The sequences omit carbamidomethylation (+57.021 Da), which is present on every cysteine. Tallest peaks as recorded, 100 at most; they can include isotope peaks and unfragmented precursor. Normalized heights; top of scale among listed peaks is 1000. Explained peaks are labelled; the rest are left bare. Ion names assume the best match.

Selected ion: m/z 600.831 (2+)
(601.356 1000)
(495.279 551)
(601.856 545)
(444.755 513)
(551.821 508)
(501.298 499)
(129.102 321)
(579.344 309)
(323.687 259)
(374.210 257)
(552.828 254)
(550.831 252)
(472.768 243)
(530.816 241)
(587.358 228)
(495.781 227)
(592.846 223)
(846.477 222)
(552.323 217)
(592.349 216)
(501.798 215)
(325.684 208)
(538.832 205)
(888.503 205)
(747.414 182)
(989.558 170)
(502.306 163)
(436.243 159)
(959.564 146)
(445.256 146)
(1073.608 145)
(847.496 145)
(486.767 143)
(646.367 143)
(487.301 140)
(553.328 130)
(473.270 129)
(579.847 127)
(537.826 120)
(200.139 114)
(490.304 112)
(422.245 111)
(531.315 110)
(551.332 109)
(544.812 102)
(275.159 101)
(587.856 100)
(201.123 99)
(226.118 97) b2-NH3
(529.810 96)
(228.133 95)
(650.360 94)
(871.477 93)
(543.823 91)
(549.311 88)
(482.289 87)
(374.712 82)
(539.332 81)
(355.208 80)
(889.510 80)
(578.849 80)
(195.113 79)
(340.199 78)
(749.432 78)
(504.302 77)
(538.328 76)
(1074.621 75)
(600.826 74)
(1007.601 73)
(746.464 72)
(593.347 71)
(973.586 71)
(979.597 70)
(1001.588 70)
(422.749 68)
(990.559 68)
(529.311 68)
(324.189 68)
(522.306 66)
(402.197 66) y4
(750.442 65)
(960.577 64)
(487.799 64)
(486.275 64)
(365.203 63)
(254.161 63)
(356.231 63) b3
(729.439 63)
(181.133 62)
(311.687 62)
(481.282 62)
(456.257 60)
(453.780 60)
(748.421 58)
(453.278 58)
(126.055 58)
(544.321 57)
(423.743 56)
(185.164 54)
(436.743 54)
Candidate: KNILDSKPTAN, 75%

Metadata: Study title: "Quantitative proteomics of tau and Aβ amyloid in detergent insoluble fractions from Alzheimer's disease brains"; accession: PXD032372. The sample derives from Homo sapiens. Sample details: material: frontal cortex; clinical group: Alzheimer's disease. Protease for the digest: Lys-N. Measured on Orbitrap Eclipse (HCD).